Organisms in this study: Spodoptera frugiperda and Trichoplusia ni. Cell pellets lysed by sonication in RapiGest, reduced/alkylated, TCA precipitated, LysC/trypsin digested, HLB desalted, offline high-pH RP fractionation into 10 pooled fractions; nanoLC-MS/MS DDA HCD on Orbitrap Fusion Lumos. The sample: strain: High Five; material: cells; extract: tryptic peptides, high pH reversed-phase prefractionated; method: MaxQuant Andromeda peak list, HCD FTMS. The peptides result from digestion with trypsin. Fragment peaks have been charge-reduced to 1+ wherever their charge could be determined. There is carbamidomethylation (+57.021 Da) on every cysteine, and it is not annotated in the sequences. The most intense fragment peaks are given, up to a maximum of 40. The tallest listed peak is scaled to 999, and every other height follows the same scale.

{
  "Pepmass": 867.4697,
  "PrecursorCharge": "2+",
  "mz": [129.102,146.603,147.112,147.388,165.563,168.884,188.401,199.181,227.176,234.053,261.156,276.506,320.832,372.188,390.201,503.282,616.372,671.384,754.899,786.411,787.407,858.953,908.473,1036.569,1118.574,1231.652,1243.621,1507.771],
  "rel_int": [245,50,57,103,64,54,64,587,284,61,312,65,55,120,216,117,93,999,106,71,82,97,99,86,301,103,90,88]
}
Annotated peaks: 199.18 -> a2; 261.16 -> y2; 1118.57 -> b9; 227.18 -> b2; 129.10 -> y1-H2O; 390.20 -> y3; 372.19 -> y3-H2O; 503.28 -> y4; 1231.65 -> b10; 908.47 -> y7; 858.95 -> p-NH3²⁺; 616.37 -> y5; 1507.77 -> y12; 1036.57 -> y8; 147.11 -> y1
Likeliest peptide: LIENDLKYEIIENK
Confidence in the match: near certain
Modified residues: none
Formula: C78H128N18O26
Monoisotopic mass: 1732.9247 Da
Intensity explained: 60%
Backbone bonds with an ion: 8 of 13
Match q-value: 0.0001
Taxon: Trichoplusia ni
Neutral mass: 1732.925 Da